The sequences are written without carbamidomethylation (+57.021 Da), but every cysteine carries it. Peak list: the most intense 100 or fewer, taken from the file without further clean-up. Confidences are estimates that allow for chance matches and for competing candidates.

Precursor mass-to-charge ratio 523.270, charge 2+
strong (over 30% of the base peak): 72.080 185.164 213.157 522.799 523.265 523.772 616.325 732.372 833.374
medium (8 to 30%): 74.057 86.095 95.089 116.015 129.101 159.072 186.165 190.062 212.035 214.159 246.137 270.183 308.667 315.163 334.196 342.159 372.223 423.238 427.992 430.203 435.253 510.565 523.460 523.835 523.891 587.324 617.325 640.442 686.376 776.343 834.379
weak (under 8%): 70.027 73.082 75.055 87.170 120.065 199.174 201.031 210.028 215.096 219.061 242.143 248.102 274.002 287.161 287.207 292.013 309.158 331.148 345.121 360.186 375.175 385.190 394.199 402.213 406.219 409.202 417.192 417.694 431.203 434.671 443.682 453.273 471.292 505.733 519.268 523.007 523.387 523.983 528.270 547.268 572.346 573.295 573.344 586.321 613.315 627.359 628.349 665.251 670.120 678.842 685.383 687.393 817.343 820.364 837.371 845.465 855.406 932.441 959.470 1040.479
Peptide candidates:
#1 LVGCPACLR (firm)
Intensity explained: 53%
Backbone bonds with an ion: 5 of 8
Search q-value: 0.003
Stretches of unproven order: A6-R9
Peak annotations: [(72.080, "imm. V"), (73.082, "imm. V iso1"), (86.095, "imm. L/I"), (185.164, "a2"), (186.165, "a2 iso1"), (213.157, "b2"), (214.159, "b2 iso1"), (270.183, "b3"), (308.667, "y5(2+)"), (402.213, "a4"), (417.192, "y7(2+)"), (430.203, "b4"), (431.203, "b4 iso1"), (519.268, "y4"), (523.265, "precursor(2+)"), (523.772, "precursor(2+) iso1"), (616.325, "y5"), (617.325, "y5 iso1"), (776.343, "y6"), (833.374, "y7"), (834.379, "y7 iso1"), (932.441, "y8")]

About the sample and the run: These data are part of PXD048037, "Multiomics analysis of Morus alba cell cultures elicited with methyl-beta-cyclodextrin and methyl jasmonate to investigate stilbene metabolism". The sample was prepared from Morus alba. The sample: material: suspension culture cells; extract: total protein, phenol extraction, tryptic digest. Digestion enzyme: trypsin. For these measurements the instrument was 6550 iFunnel Q-TOF LC/MS and fragmentation was done by CID.